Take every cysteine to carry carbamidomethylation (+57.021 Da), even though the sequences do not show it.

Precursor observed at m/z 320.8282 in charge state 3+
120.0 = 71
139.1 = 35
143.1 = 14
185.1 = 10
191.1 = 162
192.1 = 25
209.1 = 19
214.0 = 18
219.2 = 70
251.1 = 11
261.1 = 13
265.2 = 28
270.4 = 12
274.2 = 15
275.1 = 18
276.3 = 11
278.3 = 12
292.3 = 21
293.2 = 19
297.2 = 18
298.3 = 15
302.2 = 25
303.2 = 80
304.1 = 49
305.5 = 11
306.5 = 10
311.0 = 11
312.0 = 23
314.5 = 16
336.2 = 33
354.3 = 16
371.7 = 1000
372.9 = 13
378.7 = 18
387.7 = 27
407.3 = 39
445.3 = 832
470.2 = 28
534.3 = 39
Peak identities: 120.0 F immonium; 191.1 a2; 219.2 b2; 336.2 y4^2; 371.7 y5^2; 445.3 y6^2; 534.3 y3
Matches:
- AFAHYR(+10)W (secure)
Modifications: a heavy SILAC label on R6; Theoretical neutral mass: 959.4641 Da; Share of listed intensity explained: 76%; Observed mass: 959.463 Da; Order not shown by the fragments: Y5-W7

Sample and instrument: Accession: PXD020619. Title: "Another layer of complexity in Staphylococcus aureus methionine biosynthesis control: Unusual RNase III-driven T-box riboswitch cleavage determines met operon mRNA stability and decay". Sample organism: Staphylococcus aureus subsp. aureus str. Newman. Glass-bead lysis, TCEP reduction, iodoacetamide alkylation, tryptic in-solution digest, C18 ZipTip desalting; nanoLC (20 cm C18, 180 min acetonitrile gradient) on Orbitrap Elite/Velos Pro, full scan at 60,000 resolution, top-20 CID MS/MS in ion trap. Enzyme used for proteolysis: trypsin. The spectra were recorded with CID fragmentation. MS2 resolution: low (0.5 m/z tolerance).